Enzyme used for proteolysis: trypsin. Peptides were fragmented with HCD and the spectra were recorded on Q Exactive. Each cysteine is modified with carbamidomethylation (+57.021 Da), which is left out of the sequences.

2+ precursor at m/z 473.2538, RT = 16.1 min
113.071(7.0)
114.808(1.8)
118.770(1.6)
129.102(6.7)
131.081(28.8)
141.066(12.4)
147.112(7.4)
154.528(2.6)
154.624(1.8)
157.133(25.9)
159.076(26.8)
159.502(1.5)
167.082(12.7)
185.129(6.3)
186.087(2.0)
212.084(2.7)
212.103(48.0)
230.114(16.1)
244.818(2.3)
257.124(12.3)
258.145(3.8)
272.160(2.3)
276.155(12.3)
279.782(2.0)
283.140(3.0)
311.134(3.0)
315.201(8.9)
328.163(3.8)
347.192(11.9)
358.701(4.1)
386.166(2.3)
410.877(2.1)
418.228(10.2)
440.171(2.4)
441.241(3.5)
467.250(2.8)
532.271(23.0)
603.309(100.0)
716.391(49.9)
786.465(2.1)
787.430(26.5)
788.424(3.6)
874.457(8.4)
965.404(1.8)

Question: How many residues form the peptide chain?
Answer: It has 10 residues.

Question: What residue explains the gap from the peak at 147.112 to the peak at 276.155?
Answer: Delta = 129.043; match: glutamate (E) (residue mass 129.043).

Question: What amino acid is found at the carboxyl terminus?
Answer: The residue is lysine (K).

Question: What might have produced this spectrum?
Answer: ASAIANAAEK
P(correct): 0.99
Close rivals: none in contention

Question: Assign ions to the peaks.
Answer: 603.31 -> y6, 716.39 -> y7, 212.10 -> b3-H2O, 131.08 -> a2, 159.08 -> b2, 787.43 -> y8, 157.13 -> AI-CO internal, 532.27 -> y5, 230.11 -> b3, 141.07 -> b2-H2O, 276.16 -> y2, 257.12 -> ANA internal, 347.19 -> y3, 418.23 -> y4, 874.46 -> y9, 147.11 -> y1, 129.10 -> y1-H2O, 185.13 -> AI internal, 358.70 -> y7++, 258.15 -> y2-H2O, 328.16 -> ANAA internal, 386.17 -> NAAE internal, 272.16 -> SAI internal, 186.09 -> AN internal

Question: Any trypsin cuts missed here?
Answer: Missed cleavages: none.

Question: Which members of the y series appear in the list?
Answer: y1, y2, y3, y4, y5, y6, y7, y8 and y9.

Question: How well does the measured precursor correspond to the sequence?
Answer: Theoretical m/z 473.2536; mass error +0.4 ppm.

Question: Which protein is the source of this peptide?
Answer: Myosin heavy chain, muscle (ANN_16030, A0ABQ8SHU0), residues 2119 to 2128.